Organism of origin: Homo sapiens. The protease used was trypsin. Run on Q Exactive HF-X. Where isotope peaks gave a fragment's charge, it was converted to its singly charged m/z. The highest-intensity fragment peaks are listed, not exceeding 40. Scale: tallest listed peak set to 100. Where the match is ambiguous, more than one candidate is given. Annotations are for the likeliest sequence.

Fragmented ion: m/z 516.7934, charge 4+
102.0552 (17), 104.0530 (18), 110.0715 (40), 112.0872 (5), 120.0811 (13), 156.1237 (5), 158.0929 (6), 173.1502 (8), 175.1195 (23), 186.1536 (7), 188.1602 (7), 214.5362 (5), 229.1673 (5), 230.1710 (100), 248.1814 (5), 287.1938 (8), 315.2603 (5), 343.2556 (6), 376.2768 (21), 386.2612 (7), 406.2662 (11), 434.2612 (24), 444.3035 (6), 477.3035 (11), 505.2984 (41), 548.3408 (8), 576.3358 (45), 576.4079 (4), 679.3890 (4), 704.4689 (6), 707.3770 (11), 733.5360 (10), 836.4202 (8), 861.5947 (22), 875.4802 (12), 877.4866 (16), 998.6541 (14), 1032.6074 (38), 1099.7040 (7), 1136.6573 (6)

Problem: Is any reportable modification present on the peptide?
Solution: Yes, the peptide is modified: a TMT 6/10/11-plex tag on the N-terminus, a TMT 6/10/11-plex tag on K11 and a TMT 6/10/11-plex tag on K12.

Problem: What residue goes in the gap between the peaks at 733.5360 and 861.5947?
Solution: The observed gap, 128.0587, agrees with the residue mass of glutamine (Q), 128.0586.

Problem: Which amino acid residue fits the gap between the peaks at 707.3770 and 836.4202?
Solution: Gap: 129.0432 | Match: glutamate (E) | Residue mass: 129.0426

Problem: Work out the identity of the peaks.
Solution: 376.2768 -> y1 +K[TMT6plex], 733.5360 -> y2 +K[TMT6plex], 861.5947 -> y3 +Q, 998.6541 -> y4 +H, 1099.7040 -> y5 +T, 287.1938 -> b1 +[TMT6plex]-G, 434.2612 -> b2 +F, 505.2984 -> b3 +A, 576.3358 -> b4 +A, 707.3770 -> b5 +M, 836.4202 -> b6 +E, 406.2662 -> a2, 477.3035 -> a3, 548.3408 -> a4, 102.0552 -> immonium E, 104.0530 -> immonium M, 110.0715 -> immonium H, 120.0811 -> immonium F, 230.1710 -> whole tag

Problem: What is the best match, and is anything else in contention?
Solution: [TMT6plex]-GFAAMEETHQK[TMT6plex]K[TMT6plex]
Chance of being right: 99%

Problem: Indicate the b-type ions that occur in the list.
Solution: b1, b2, b3, b4, b5 and b6.

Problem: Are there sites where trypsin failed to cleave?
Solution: n = 1; after K11.

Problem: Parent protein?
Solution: Myosin phosphatase Rho-interacting protein (MPRIP, Q6WCQ1), residues 727 to 738.

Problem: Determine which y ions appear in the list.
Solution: y1, y2, y3, y4 and y5.